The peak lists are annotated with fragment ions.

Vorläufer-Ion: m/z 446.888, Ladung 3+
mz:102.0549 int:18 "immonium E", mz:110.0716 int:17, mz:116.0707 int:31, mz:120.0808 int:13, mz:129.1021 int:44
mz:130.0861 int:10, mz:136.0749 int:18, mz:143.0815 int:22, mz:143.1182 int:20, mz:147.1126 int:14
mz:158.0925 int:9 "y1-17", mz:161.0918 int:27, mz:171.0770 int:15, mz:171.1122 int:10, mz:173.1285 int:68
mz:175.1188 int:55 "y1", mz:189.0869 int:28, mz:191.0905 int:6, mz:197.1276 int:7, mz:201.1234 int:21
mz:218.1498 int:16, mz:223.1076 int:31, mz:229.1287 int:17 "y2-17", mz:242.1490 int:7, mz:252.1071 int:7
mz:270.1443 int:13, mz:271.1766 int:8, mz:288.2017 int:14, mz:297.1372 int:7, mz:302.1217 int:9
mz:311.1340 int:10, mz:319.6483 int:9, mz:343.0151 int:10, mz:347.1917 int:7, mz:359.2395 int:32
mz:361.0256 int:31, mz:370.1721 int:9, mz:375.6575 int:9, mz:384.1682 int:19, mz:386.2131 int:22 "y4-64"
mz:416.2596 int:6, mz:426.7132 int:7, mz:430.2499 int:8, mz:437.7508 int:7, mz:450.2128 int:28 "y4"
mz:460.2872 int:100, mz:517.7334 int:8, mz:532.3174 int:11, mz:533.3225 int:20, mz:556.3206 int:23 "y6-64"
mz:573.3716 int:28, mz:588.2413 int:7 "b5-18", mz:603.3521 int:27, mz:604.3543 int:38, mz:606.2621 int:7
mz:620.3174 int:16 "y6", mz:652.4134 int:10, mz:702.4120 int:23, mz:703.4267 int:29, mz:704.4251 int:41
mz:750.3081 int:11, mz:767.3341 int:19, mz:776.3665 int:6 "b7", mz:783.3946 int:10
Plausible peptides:
1. KNM(ox)ESIGLGM(ox)AR [probable, 90%]
Modifications: oxidation on M3 and oxidation on M10 | Molecular formula: C53H95N17O19S2 | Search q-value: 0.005 | Protein's organism: Mus musculus | Precursor neutral mass: 1337.642 Da | Order not fixed by the main ion series: K1-I6, G9-A11
Another precursor seems to contribute: KNHEEEITALR (3+), giving y2 288.2017, y3 359.2395, y4 460.2872, y5 573.3716, y6 702.4120, b6 767.3341

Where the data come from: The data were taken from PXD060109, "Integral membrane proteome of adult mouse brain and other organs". Sample from Mus musculus. Recorded for this sample: genotype: wild type; material: bladder; extract: integral membrane fraction (carbonate-extracted); time: adult. Peptides were produced with trypsin as the protease.